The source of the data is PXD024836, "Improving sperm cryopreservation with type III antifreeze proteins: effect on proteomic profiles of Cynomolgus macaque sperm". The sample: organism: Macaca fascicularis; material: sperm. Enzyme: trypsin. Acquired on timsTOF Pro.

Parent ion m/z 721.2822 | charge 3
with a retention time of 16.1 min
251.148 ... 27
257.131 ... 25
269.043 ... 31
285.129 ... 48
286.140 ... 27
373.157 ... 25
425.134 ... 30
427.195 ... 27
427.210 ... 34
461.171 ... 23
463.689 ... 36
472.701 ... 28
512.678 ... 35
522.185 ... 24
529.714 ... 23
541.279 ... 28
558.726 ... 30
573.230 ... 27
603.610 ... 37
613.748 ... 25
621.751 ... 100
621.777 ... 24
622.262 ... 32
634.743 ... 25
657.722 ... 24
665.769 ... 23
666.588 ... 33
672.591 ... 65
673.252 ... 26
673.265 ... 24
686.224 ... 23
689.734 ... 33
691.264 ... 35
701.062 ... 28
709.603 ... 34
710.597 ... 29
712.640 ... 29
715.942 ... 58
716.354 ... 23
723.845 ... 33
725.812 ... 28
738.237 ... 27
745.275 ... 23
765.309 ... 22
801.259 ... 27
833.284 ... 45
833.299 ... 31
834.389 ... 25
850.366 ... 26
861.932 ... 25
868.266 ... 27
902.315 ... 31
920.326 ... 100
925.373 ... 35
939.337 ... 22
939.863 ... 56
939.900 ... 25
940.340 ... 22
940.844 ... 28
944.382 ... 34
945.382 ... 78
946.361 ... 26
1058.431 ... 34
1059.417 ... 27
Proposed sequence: FHSDWC[Carbamidomethyl]SPSNC[Carbamidomethyl]DEIHDR
Confidence in the match: firm, 99%
PTMs: carbamidomethylation on C6 and carbamidomethylation on C11 | Formula: C89H124N28O32S2 | Matched intensity: 31%
Interpreted peaks:
b2 285.129
y3 427.210
y7-H2O²⁺ 463.689
y7²⁺ 472.701
y8²⁺ 529.714
y9²⁺ 573.230
y10²⁺ 621.751
b5 673.265
b11²⁺ 689.734
b12-H2O²⁺ 738.237
y12²⁺ 745.275
b6 833.299
b7-H2O 902.315
b7 920.326
y15²⁺ 939.337
y7 944.382
y8 1058.431